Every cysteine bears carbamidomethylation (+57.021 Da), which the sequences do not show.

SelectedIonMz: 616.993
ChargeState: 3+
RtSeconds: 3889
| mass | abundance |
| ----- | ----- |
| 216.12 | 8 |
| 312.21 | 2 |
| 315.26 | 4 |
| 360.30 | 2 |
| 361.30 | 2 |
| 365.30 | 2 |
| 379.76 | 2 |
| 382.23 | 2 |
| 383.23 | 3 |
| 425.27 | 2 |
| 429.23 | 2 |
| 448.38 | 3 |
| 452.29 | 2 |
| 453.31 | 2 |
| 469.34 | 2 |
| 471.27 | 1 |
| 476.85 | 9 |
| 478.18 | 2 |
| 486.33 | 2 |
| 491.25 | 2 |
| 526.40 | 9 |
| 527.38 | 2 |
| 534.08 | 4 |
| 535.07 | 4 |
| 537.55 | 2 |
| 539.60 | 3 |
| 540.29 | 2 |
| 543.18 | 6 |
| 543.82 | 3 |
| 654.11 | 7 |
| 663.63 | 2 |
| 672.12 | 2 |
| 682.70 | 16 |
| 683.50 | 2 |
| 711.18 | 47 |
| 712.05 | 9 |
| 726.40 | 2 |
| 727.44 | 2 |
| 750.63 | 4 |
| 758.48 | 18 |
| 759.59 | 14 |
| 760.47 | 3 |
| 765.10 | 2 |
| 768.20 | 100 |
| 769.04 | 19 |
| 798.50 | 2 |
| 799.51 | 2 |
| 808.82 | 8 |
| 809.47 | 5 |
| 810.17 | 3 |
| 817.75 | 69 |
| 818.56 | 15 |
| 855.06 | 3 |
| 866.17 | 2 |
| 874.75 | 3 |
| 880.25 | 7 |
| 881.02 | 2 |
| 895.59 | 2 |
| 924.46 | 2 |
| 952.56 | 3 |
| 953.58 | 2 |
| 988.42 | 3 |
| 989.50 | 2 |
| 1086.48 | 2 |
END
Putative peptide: TNVNGGAIAVGHPLGASGTR
How sure: very strong
Modifications: none | Monoisotopic mass: 1847.9602 Da | Share of listed intensity explained: 64% | Bonds covered: 11 of 19 | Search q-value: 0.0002 | Neutral mass: 1847.957 Da | Stretches of unproven order: A7-A9, P13-G15, A16-R20
Interpreted peaks:
  768.20 y17^2
  817.75 y18^2
  711.18 y16^2
  758.48 y8
  682.70 y15^2
  476.85 y10^2
  526.40 y11^2
  216.12 b2
  654.11 y14^2
  543.18 b6
  952.56 y10
  448.38 y9^2
  874.75 y19^2
  491.25 y5
  953.58 y10 M+1

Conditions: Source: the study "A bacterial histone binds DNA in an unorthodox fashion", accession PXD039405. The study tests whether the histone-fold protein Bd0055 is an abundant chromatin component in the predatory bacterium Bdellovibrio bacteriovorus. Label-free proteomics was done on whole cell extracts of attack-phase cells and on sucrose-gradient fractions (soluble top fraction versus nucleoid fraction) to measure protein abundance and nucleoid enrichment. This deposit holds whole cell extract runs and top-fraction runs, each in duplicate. Proteins were digested with trypsin. Fragmented by CID. Fragment tolerance: 0.5 m/z.